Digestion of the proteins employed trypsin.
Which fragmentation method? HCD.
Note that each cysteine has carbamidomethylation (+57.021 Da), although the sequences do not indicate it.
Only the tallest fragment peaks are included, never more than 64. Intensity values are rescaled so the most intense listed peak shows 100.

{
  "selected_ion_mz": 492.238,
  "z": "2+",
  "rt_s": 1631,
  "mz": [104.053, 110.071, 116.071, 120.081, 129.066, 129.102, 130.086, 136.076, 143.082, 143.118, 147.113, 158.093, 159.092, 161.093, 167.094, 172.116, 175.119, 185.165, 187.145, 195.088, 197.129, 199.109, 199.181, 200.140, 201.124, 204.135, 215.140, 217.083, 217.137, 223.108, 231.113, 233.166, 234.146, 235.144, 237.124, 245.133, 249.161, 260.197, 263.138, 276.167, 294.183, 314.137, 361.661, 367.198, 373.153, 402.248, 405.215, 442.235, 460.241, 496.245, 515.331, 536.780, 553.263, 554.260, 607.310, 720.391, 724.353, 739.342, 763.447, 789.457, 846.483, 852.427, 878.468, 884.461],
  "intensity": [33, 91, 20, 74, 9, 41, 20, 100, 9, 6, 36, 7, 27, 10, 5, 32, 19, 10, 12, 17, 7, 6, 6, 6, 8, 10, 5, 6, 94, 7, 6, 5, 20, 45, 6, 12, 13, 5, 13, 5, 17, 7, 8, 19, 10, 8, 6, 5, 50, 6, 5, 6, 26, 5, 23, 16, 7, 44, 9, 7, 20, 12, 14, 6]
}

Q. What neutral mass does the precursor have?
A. It comes to 982.461 Da, via (m/z − 1.00728) × 2.

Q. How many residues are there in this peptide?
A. A total of 8 residues.

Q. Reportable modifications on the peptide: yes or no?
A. No, nothing to report.

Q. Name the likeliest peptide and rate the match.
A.
1. MLWGEYGK (99%)

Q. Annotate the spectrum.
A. 104.053 is Imm-M, 129.102 is y1-H2O, 130.086 is y1-NH3, 136.076 is Imm-Y, 147.113 is y1, 159.092 is Imm-W, 204.135 is y2, 217.137 is a2, 245.133 is b2, 361.661 is y6-NH3^2, 367.198 is y3, 373.153 is WGE internal, 496.245 is y4, 553.263 is y5, 739.342 is y6, 852.427 is y7

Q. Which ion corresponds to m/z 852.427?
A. m/z 852.427 = y7; the last 7 residues (LWGEYGK), charge 1+.

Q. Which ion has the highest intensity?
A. What appears at m/z 136.076 is Imm-Y, namely the immonium ion of tyrosine.

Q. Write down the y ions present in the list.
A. y1, y2, y3, y4, y5, y6 and y7.

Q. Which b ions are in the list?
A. b2.